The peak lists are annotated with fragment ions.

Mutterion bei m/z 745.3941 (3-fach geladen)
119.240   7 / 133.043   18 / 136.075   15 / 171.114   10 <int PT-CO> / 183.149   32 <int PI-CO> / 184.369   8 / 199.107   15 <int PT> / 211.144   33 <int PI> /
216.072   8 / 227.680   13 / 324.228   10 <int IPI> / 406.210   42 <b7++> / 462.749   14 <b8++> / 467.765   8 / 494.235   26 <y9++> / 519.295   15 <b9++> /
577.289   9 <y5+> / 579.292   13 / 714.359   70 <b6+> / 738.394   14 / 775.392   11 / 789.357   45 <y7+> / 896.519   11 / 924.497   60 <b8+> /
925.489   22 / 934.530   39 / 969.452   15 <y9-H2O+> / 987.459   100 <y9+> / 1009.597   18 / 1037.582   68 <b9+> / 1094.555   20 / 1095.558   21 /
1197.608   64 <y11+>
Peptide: RMESPIPILPLPTPDAETEK
Certainty: very likely
Mods: none | Chemical formula: C99H164N24O32S | Mass error: -2.7 ppm | Matched intensity: 72% | Source protein: Septin-5 (SEPTIN5, Q99719) | Location: 324-343 | Organism: Homo sapiens | Termini: one end was not made by the enzyme | Residues whose order the peaks leave open: R1-I6, P10-L11, P12-T13, P14-D15, A16-K20

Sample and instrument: Sample organism: Homo sapiens. Experimental condition: material: colon biopsy tissue; clinical group: severe ulcerative colitis; treatment: none (no infliximab history). enzyme=trypsin. Run on Orbitrap Exploris 480, fragmented with HCD.